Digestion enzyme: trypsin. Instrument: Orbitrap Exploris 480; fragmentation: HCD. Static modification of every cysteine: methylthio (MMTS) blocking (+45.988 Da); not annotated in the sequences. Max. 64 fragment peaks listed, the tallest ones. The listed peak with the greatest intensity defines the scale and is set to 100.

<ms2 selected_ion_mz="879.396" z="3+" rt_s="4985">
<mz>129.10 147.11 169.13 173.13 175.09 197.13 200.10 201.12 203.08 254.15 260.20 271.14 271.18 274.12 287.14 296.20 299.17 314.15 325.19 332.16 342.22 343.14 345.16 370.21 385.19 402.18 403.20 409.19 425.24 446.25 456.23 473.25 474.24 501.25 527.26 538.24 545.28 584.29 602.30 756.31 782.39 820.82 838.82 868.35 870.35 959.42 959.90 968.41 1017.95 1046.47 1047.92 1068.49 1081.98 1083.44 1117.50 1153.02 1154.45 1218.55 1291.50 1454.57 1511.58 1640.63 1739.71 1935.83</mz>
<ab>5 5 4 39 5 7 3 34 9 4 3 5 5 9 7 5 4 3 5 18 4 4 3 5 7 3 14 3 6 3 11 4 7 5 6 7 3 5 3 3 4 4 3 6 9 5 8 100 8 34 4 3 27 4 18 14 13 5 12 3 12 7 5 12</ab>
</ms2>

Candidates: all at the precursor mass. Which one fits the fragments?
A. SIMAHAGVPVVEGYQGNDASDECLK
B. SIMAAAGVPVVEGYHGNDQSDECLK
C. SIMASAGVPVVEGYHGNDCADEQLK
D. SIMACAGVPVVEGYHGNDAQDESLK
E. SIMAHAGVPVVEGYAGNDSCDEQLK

Result: B, SIMAAAGVPVVEGYHGNDQSDECLK.

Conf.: secure, 99%
Fragment assignments:
mz,ion
147.11,y1
260.20,y2
409.19,y3
538.24,y4
868.35,y7
1154.45,y10
1291.50,y11
1454.57,y12
1511.58,y13
756.31,y13^2
1640.63,y14
820.82,y14^2
1739.71,y15
870.35,y15^2
1935.83,y17
968.41,y17^2
1017.95,y18^2
1046.47,y19^2
1081.98,y20^2
1117.50,y21^2
1153.02,y22^2
1218.55,y23^2
201.12,b2
332.16,b3
403.20,b4
474.24,b5
545.28,b6
602.30,b7
129.10,y1-H2O
959.42,y17-H2O^2
959.90,y17-NH3^2
314.15,b3-H2O
385.19,b4-H2O
456.23,b5-H2O
527.26,b6-H2O
584.29,b7-H2O
173.13,a2
446.25,a5
169.13,int(VP-CO)
175.09,int(MA-CO)
197.13,int(VP)
200.10,int(AAG)
203.08,int(MA)
254.15,int(GVP)
271.14,int(AAAG)
274.12,int(MAA)
296.20,int(VPV)
299.17,int(AAGV)
325.19,int(AGVP)
345.16,int(MAAA)
425.24,int(PVVE)